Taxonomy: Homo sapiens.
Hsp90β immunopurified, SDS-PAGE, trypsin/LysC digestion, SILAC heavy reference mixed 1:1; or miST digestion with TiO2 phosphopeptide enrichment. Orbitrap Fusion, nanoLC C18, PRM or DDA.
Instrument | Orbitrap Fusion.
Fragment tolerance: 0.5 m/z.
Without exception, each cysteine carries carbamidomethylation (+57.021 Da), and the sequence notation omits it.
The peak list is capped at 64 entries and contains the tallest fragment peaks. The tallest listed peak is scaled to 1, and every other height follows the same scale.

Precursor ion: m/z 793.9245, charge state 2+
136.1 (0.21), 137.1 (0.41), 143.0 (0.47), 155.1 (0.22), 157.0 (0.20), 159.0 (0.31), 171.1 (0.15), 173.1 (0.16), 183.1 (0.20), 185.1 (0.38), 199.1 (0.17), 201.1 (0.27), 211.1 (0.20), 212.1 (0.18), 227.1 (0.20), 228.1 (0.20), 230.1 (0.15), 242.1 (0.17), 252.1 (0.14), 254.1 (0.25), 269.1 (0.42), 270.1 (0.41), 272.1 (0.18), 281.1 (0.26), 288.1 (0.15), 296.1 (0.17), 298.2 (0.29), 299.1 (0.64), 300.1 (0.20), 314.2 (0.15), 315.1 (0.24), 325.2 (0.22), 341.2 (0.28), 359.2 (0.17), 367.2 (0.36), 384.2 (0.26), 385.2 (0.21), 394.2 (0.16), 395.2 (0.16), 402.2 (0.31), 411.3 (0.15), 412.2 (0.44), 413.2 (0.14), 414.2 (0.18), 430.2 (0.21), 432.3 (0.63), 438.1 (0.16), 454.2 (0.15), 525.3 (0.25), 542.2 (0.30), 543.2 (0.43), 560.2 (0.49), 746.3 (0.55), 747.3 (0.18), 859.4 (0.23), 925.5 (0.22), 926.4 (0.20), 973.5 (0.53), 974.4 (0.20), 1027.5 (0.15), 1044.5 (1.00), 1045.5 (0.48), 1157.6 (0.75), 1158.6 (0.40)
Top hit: AASSLLANLWQYNK(+8.01), 99%
Chemical formula: C66[13C]6H111N17[15N]2O21
Calculated monoisotopic mass: 1585.8344 Da
Precursor mass error: +0.0 ppm
Backbone bonds with an ion: 11 of 13
From protein: Plakophilin-3 (PKP3, Q9Y446)
Location: 766-779
Residues whose order the peaks leave open: S4-L5
Peaks accounted for: [(155.1, "y1 +K(+8.01)"), (269.1, "y2 +N"), (432.3, "y3 +Y"), (560.2, "y4 +Q"), (746.3, "y5 +W"), (859.4, "y6 +L"), (973.5, "y7 +N"), (1044.5, "y8 +A"), (1157.6, "y9 +L"), (143.0, "b2 +AA"), (230.1, "b3 +S"), (430.2, "b5 +SL"), (543.2, "b6 +L"), (1027.5, "b10"), (137.1, "y1-18"), (252.1, "y2-17"), (414.2, "y3-18"), (542.2, "y4-18"), (299.1, "b4-18"), (412.2, "b5-18"), (525.3, "b6-18"), (402.2, "a5"), (136.1, "Imm-Y"), (159.0, "Imm-W"), (413.2, "b5-18 M+1"), (747.3, "y5 M+1"), (974.4, "y7 M+1"), (1045.5, "y8 M+1"), (1158.6, "y9 M+1")]